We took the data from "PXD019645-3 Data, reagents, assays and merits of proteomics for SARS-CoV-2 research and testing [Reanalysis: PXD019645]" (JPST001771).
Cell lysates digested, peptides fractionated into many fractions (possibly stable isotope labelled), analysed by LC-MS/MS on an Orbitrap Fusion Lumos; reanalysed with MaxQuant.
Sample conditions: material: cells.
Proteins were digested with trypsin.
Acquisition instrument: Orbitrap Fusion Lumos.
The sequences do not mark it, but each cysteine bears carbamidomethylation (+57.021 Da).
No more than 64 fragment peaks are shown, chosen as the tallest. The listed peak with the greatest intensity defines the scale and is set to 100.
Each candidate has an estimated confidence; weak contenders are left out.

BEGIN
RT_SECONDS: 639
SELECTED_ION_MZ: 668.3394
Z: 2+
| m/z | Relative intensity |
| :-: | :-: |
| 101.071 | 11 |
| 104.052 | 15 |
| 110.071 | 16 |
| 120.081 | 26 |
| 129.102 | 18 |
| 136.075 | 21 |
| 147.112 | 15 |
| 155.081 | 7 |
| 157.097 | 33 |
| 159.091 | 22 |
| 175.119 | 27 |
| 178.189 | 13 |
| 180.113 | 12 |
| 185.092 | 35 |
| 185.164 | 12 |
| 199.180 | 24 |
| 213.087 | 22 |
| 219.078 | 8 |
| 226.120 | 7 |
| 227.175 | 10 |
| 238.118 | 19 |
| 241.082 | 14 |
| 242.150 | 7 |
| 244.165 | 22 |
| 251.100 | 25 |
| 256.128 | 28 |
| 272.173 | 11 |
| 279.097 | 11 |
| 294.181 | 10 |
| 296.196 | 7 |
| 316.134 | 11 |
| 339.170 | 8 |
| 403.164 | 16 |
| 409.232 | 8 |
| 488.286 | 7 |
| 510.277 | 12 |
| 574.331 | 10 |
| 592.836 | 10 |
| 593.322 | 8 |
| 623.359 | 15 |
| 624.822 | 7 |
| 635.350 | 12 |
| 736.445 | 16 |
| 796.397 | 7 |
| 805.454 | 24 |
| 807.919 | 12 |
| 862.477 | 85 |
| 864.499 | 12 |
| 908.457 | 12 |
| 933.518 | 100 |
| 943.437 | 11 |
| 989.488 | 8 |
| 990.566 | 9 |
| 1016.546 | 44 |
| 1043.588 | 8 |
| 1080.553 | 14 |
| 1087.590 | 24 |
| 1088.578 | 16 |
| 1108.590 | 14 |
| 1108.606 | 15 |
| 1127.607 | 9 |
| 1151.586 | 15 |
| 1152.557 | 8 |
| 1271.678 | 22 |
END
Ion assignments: 175.12 y1 +R, 488.29 y4 +AIE, 635.35 y5 +F, 805.45 y7 +GL, 862.48 y8 +G, 933.52 y9 +A, 1080.55 y10 +M(ox), 1151.59 y11 +A, 624.82 y12^2+ +P, 185.09 b2 +SP, 256.13 b3 +A, 403.16 b4 +M(ox), 1016.55 y10-64, 1087.59 y11-64, 238.12 b3-18, 157.10 a2, 219.08 internal AM(ox), 316.13 internal PAM(ox), 104.05 imm(M), 120.08 imm(F)
Plausible peptides:
#1 SPAM(ox)AGGLFAIER - 0.99
PTMs: oxidation on M4
Elemental formula: C58H94N16O18S
Precursor error: -0.8 ppm
Intensity explained: 49%
Observed mass: 1334.664 Da